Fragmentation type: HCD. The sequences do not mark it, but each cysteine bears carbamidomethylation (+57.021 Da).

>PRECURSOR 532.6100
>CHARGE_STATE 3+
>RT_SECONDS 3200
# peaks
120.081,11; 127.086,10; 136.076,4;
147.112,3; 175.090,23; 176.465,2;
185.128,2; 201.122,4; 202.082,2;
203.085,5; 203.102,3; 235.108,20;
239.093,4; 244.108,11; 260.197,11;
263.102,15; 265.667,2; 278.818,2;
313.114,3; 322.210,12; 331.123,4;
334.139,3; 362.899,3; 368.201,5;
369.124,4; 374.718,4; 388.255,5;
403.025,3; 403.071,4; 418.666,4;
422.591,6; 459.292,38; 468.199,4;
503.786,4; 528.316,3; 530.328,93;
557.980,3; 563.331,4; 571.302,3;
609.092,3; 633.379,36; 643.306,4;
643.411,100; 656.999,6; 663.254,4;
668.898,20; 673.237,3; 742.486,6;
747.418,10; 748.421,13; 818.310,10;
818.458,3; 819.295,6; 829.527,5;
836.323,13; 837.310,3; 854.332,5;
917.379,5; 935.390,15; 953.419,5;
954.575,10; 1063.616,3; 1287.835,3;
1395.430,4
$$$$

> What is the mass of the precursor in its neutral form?
(m/z − 1.00728) × 3 = 1594.808 Da.

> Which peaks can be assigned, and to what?
147.112: y1; 260.197: y2; 388.255: y3; 459.292: y4; 530.328: y5; 265.667: y5^2; 643.411: y6; 322.210: y6^2; 742.486: y7; 1063.616: y10; 203.085: b2; 854.332: b8; 663.254: b6-NH3; 836.323: b8-H2O; 837.310: b8-NH3; 935.390: b9-H2O; 175.090: a2; 185.128: int(LA); 202.082: int(NS); 235.108: int(FS); 313.114: int(NSE-H2O); 331.123: int(NSE); 120.081: immonium F

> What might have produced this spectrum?
1. AMNSEFSSVLAAQLK: highly likely, 90%